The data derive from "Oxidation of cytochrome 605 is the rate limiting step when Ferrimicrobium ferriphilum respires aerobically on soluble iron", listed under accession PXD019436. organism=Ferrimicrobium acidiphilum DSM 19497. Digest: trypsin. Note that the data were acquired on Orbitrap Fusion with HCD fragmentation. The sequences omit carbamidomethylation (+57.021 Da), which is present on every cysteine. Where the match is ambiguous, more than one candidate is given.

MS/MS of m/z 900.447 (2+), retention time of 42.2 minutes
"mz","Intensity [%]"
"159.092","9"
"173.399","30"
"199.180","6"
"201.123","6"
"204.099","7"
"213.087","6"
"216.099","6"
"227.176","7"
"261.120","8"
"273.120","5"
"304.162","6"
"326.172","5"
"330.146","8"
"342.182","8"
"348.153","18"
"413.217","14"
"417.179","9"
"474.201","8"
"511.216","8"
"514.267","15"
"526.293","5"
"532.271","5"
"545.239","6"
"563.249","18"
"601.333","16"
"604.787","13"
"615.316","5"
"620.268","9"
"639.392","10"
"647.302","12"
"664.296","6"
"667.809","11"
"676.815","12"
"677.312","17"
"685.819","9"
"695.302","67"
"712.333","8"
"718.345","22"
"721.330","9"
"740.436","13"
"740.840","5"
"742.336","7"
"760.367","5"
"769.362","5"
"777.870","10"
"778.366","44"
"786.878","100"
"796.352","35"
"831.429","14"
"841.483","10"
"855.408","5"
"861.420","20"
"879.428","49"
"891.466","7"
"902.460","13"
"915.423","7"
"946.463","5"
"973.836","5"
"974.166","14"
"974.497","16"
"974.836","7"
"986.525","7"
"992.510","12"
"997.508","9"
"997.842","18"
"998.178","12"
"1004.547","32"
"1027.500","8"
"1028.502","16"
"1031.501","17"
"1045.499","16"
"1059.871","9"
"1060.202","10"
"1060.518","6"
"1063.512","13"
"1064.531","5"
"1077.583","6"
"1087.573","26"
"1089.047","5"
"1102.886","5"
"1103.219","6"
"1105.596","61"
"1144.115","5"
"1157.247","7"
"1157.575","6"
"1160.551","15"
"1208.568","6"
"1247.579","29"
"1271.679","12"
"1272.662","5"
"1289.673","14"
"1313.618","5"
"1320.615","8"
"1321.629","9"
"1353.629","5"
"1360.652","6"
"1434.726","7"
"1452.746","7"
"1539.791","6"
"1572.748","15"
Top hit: LLPPFATTYTPSYSGAGG - 99%
PTMs: none
Share of listed intensity explained: 33%
Backbone bonds with an ion: 10 of 17
From protein: cytochrome-c oxidase (ctaC2, A0A0D8FR91)
Precursor neutral mass: 1798.879 Da
Specificity: one end was not made by the enzyme
Residues the ladder does not order: P3-A6, P11-S12, A16-G18
Fragment ions:
695.30  y8
1105.60  b10
796.35  y9
1004.55  b9
1087.57  b10-H2O
563.25  int. PSYSGA
348.15  y5
514.27  int. PPFAT
1289.67  b12
413.22  int. PPFA
740.44  b7
1271.68  b12-H2O
639.39  b6
841.48  b8
342.18  int. PPF
330.15  y5-H2O
511.22  y6
261.12  y4
1434.73  b13-H2O
204.10  y3
227.18  b2
1452.75  b13
216.10  int. SGA
199.18  a2
1539.79  b14
615.32  int. PPFATT
273.12  int. SGAG